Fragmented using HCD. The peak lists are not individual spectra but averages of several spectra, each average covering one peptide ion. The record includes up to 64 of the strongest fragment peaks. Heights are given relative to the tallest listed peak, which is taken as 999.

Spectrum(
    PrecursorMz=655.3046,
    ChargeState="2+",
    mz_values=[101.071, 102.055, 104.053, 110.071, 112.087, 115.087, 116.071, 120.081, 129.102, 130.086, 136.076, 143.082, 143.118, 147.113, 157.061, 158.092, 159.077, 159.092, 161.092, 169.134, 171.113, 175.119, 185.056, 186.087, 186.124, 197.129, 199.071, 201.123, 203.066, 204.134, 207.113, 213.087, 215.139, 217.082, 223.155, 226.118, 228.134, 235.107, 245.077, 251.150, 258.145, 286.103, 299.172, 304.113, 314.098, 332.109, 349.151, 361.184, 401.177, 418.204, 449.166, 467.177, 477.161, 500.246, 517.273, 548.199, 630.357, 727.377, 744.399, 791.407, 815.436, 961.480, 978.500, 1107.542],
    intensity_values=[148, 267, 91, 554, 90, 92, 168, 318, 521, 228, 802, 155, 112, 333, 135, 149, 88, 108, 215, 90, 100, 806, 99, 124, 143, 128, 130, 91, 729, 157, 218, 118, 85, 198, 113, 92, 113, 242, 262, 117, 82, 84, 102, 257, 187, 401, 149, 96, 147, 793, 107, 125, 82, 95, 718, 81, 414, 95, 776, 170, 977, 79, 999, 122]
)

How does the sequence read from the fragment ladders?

The neutral mass is 1308.595 Da for the 2+ precursor at m/z 655.3046.

y series | from C-terminus | start H2O + H+ (19.018):
y1 175.119: +156.101 = R
y? 361.184: +186.065 = perhaps W, or A + D, or E + G (order unknown)
y? 418.204: +57.020 = G
y? 517.273: +99.069 = V
y? 630.357: +113.084 = L/I
y? 744.399: +114.042 = N
y? 815.436: +71.037 = A
y? 978.500: +163.064 = Y
y? 1107.542: +129.042 = E
Delta (MH+ - last y): 202.06 = perhaps A + M, or C + V, or D + S (order unknown)

The b ladder begins at 1.007 (a proton) and is read from the N-terminus:
b2 203.066: +202.059 = perhaps A + M, or C + V, or D + S (order unknown)
b3 332.109: +129.043 = E

Combined: [202.059]EYANLVG[186.065]R. These steps give only the mass of each gap. Each L may be isoleucine.

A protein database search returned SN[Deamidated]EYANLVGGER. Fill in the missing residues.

202.059 = SN[Deamidated] (calculated 202.059)
186.065 = GE (calculated 186.064)
Peptide mass: 1308.595 Da (calculated).

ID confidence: 99%
Fragment assignments: {"102.055": "imm E", "112.087": "imm R-NH3", "136.076": "imm Y", "158.092": "y1-NH3", "175.119": "y1", "185.056": "b2-H2O", "186.087": "internal AN", "203.066": "b2", "207.113": "internal YA-CO", "217.082": "internal N[Deamidated]E-CO", "228.134": "internal NL", "235.107": "internal YA", "245.077": "internal N[Deamidated]E", "299.172": "internal ANL", "304.113": "a3", "314.098": "b3-H2O", "332.109": "b3", "349.151": "internal YAN", "361.184": "y3", "401.177": "y4-NH3", "418.204": "y4", "477.161": "b4-H2O", "500.246": "y5-NH3", "517.273": "y5", "548.199": "b5-H2O", "630.357": "y6", "727.377": "y7-NH3", "744.399": "y7", "815.436": "y8", "961.480": "y9-NH3", "978.500": "y9", "1107.542": "y10"}